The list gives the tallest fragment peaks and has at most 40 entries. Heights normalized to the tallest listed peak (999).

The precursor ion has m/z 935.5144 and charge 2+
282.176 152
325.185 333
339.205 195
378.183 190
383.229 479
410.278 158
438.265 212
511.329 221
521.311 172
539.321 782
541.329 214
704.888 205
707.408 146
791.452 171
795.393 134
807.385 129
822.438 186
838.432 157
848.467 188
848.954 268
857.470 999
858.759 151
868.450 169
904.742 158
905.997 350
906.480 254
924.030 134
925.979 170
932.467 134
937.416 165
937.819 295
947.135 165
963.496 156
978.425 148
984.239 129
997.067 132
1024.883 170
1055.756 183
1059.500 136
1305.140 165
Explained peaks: 963.50 [y8], 857.47 [y16^2+], 325.19 [b4], 438.27 [b5], 539.32 [b6], 707.41 [b8], 791.45 [b15^2+], 848.47 [y16-H2O^2+], 848.95 [y16-NH3^2+], 521.31 [b6-H2O], 410.28 [a5], 383.23 [int PAIT]
What it could be:
#1 GVPAITPALSYNQRIVNG - 90%
Formula: C83H136N24O25
Matched intensity: 45%
Bond coverage: 7 of 17
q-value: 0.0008
Source protein: Chymopasin (Ctrl, Q9ER05)
Location: 20-37
Observed mass: 1869.014 Da

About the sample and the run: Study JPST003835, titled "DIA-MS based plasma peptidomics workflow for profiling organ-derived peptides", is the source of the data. Derived from Mus musculus. Sample details: material: pancreas; extract: endogenous peptide extract. Sample preparation did not include digestion with a protease. MS instrument: timsTOF HT.